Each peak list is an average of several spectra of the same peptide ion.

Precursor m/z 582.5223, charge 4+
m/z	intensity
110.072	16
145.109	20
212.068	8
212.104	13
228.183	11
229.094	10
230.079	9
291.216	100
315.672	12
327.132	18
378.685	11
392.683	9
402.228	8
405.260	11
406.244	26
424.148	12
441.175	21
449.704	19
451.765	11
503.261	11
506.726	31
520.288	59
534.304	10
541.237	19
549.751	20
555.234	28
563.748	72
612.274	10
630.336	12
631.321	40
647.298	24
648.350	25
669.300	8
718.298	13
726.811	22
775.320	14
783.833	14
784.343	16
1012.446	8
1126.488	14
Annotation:
291.216,y1
406.244,y2
520.288,y3
648.350,y4
647.298,b4
392.683,b5++
449.704,b6++
1012.446,b7
506.726,b7++
1126.488,b8
563.748,b8++
612.274,b9++
669.300,b10++
726.811,b11++
783.833,b12++
503.261,y3-NH3
630.336,y4-H2O
631.321,y4-NH3
315.672,y4-H2O++
555.234,b8-NH3++
718.298,b11-NH3++
775.320,b12-NH3++
212.104,int NP
229.094,int NN
230.079,int ND
327.132,int PND
441.175,int NPND
110.072,immonium H
145.109,intact tag
784.343,b12++ isotope
Potential peptides:
1. (itraq4)-IC(cam)NDHNNNPNDNIQNDK(itraq4), confident
Elemental formula: C87[13C]6H147N31[15N]2O35S
Explained intensity: 85%
Cleavages seen: 13 of 16
Stretches of unproven order: I1-D4

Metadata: The sample was prepared from Plasmodium falciparum. Fragmentation used: HCD.